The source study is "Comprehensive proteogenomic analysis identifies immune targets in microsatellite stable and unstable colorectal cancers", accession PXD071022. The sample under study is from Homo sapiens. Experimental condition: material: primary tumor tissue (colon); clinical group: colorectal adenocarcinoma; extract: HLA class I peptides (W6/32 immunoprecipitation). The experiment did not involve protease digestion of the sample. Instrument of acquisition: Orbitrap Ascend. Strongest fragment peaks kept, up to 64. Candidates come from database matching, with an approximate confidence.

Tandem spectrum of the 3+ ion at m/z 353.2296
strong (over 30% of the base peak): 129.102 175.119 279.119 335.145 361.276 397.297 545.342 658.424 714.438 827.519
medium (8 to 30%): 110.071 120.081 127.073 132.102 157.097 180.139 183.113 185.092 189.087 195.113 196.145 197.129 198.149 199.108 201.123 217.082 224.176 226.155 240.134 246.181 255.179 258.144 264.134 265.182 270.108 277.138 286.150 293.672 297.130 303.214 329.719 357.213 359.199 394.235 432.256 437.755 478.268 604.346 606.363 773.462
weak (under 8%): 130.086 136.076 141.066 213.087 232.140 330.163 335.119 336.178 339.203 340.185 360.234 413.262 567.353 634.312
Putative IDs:
1. KISAIIEKR (confidence 90%)
PTMs: none
Chemical formula: C47H88N14O13
Calculated mass: 1056.6655 Da
Bonds covered: 5 of 8
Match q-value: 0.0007
Source protein: Protein Red (IK, Q13123)
Position in protein: 534-542
Protein's organism: Homo sapiens
Order not shown by the fragments: K1-A4
Assignments: y1+ = 175.119; b2-H2O+ = 224.176; y2+ = 303.214; y5++ = 329.719; y3+ = 432.256; y4+ = 545.342; y5+ = 658.424